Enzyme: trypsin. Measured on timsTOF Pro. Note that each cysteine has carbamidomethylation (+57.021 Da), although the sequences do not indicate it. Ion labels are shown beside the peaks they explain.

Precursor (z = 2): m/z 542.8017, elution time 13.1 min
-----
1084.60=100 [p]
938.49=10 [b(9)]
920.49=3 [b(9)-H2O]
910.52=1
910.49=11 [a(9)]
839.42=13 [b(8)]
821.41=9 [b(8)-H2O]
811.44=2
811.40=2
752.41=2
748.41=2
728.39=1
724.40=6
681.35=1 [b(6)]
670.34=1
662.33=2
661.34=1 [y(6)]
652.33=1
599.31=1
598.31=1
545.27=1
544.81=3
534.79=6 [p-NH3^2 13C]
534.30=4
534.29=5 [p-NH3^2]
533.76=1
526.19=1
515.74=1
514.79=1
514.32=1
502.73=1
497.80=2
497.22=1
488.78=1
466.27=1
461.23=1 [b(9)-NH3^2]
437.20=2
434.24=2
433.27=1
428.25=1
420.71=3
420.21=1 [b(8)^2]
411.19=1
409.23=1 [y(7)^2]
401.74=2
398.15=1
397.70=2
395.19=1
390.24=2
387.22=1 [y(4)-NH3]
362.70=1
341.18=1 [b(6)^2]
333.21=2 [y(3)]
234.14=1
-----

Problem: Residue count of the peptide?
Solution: 10 residues in total.

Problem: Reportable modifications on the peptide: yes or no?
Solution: None.

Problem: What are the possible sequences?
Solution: GPLRPCASVK
Estimated probability: 0.99
Lower-ranked matches: none close

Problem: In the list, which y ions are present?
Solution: y3, y6 and y7.

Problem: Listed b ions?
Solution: b6, b8 and b9.

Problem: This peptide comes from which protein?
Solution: Aldose 1-epimerase (galM, Q57DP9), residues 248 to 257.

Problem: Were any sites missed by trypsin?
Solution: Count: 0.